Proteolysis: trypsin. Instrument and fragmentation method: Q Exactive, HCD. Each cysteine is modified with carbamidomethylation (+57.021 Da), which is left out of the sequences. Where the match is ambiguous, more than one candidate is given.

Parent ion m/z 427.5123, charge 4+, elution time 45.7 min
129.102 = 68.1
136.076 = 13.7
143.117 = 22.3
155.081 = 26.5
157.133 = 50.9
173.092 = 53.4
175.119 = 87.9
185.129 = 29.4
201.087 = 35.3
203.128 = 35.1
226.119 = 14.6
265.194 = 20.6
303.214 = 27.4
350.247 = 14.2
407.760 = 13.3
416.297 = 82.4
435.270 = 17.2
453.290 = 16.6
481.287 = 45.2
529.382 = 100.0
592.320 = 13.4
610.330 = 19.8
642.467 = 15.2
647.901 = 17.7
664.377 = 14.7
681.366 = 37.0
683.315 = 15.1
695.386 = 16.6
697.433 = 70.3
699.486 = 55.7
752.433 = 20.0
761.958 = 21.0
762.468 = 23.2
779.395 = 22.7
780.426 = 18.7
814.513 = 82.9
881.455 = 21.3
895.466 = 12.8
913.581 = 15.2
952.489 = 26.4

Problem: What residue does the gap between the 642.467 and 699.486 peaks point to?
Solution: Observed 57.019, residue mass 57.021, matched to glycine (G).

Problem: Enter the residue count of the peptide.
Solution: Number of residues: 15.

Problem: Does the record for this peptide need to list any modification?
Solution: Yes, it has deamidation on N9.

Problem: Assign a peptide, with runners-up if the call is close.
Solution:
- IAEVRPQVN(+0.98)GIILKR (prob. 0.99)

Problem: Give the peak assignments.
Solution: a2 (157.13), internal AE-CO (173.09), y1 (175.12), b2 (185.13), internal AE (201.09), internal PQ (226.12), y4++ (265.19), y2 (303.21), y6++ (350.25), y7++ (407.76), y3 (416.30), internal VRPQ (481.29), y4 (529.38), y5 (642.47), y11++ (647.90), y12++ (697.43), y6 (699.49), y13++ (761.96), y7 (814.51), y8 (913.58)

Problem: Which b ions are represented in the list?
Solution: b2.